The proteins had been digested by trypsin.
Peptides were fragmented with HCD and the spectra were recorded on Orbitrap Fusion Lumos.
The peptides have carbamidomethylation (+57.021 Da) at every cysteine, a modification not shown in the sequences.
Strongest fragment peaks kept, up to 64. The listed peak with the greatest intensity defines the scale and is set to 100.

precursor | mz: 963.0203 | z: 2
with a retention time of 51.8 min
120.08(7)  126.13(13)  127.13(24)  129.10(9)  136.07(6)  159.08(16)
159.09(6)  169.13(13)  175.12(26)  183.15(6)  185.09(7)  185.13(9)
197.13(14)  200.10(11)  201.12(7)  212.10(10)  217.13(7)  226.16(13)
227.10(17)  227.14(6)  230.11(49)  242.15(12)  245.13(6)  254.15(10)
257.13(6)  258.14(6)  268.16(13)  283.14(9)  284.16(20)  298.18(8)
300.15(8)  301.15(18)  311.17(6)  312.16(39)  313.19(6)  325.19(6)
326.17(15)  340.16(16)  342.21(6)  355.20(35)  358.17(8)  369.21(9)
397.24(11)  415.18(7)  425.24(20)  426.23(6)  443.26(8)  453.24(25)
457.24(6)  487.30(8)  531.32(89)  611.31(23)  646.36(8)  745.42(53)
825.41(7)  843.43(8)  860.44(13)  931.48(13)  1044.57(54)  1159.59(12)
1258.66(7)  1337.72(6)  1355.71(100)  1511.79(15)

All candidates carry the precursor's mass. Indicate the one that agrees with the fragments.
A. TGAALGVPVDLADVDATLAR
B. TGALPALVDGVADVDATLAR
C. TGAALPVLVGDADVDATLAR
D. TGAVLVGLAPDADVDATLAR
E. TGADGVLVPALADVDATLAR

It's A: TGAALGVPVDLADVDATLAR.

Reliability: very high, 99%
Fragment assignments: 175.12 y_1 +R | 531.32 y_5 | 646.36 y_6 +D | 745.42 y_7 +V | 860.44 y_8 +D | 931.48 y_9 +A | 1044.57 y_10 +L | 1159.59 y_11 +D | 1258.66 y_12 +V | 1355.71 y_13 +P | 1511.79 y_15 +GV | 159.08 b_2 +TG | 230.11 b_3 +A | 301.15 b_4 +A | 342.21 y_3-17 | 443.26 y_4-17 | 1337.72 y_13-18 | 212.10 b_3-18 | 283.14 b_4-18 | 453.24 b_6-18 | 169.13 VP-28 internal | 185.13 AL internal | 197.13 VP internal | 200.10 GAA internal | 242.15 ALG internal | 254.15 GVP internal | 300.15 DLA internal | 312.16 PVD internal | 313.19 GAAL internal | 415.18 DLAD internal | 611.31 PVDLAD internal